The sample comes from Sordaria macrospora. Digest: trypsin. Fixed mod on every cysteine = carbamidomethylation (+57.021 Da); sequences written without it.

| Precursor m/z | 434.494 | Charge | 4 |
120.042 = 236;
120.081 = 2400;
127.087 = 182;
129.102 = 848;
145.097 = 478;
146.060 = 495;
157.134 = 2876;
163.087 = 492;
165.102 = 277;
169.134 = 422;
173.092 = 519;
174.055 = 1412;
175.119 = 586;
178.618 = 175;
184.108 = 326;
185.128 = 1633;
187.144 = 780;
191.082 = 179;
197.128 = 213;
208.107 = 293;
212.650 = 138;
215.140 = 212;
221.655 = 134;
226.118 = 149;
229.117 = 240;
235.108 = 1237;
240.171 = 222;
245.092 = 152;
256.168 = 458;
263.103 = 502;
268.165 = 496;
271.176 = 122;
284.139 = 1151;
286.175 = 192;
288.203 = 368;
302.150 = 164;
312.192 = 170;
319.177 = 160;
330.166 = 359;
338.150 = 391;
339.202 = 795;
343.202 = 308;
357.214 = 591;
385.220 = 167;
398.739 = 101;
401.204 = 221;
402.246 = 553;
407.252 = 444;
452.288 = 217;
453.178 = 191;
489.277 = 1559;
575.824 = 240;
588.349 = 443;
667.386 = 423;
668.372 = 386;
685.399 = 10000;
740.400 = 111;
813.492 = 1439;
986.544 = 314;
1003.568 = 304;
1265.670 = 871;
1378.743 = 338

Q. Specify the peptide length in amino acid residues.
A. It has 15 residues.

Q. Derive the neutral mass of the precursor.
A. 1733.947 Da. Working: subtract the proton mass 1.00728 from the m/z, then multiply by 4.

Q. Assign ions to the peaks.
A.
immonium F: 120.081
int. AT-CO: 145.097
a2: 157.134
int. PV-CO: 169.134
int. AT: 173.092
y1: 175.119
b2: 185.128
int. TI-CO: 187.144
int. PV: 197.128
int. TI: 215.140
int. ID: 229.117
int. DF-CO: 235.108
b3: 256.168
int. DF: 263.103
int. LAT-H2O: 268.165
y2-NH3: 271.176
int. LAT: 286.175
y2: 288.203
int. W(+3.99)K: 319.177
int. TID: 330.166
int. FW(+3.99): 338.150
b4-H2O: 339.202
y6++: 343.202
b4: 357.214
y3-NH3: 385.220
y7-NH3++: 398.739
int. ATID: 401.204
y3: 402.246
y7++: 407.252
b5-H2O: 452.288
int. DFW(+3.99): 453.178
y4: 489.277
y9++: 575.824
y5: 588.349
y6-H2O: 667.386
y6-NH3: 668.372
y6: 685.399
y12++: 740.400
y7: 813.492
y8-NH3: 986.544
y8: 1003.568
y10: 1265.670
y11: 1378.743

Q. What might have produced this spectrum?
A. {"ALATIDFW(+3.99)KPVSNIR": "high, 90%"}

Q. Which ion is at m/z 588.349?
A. The ion y5 gives the peak at m/z 588.349; it corresponds to the last 5 residues (VSNIR), charge 1+.

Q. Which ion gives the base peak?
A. Peak m/z 685.399 -> y6: the last 6 residues (PVSNIR), charge 1+.

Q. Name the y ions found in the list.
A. y1, y2, y3, y4, y5, y6, y7, y8, y9, y10, y11 and y12.